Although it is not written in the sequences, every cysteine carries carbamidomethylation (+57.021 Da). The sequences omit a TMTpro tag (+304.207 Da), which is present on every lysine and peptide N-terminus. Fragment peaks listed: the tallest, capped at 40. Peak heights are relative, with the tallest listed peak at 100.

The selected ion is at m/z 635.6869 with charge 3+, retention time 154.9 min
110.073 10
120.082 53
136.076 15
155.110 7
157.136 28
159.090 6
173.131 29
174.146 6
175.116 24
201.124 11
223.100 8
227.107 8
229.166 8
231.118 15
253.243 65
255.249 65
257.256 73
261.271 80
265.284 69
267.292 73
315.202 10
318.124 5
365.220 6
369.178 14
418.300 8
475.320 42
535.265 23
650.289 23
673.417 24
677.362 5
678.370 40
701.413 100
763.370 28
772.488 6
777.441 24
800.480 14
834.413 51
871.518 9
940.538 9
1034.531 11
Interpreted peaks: 175.116: y1 +R, 535.265: y4 +SLC, 650.289: y5 +D, 763.370: y6 +I, 834.413: y7 +A, 1034.531: y9 +SL, 418.300: b1 +L, 475.320: b2 +G, 701.413: b4 +PE, 800.480: b5 +V, 871.518: b6 +A, 318.124: y2-17, 940.538: b7-18, 673.417: a4, 772.488: a5
Putative IDs:
#1 LGPEVASLAIDSLCR | 99%
Modified residues: only the fixed ones
Molecular formula: C76[13C]7H142N20[15N]2O26S
Intensity explained: 34%
Cleavages seen: 10 of 14
Residues whose order the peaks leave open: P3-E4, S7-L8, S12-C14

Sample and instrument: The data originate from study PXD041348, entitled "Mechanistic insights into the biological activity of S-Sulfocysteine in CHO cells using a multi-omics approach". This sample is of Cricetulus griseus origin. The sample: run type: fraction series; strain: CHO-K1 GS; material: cells; extract: tryptic peptides, high pH reversed-phase fraction; fraction: fraction 3. Proteolysis was carried out with trypsin. Tandem mass spectra were obtained on timsTOF Pro.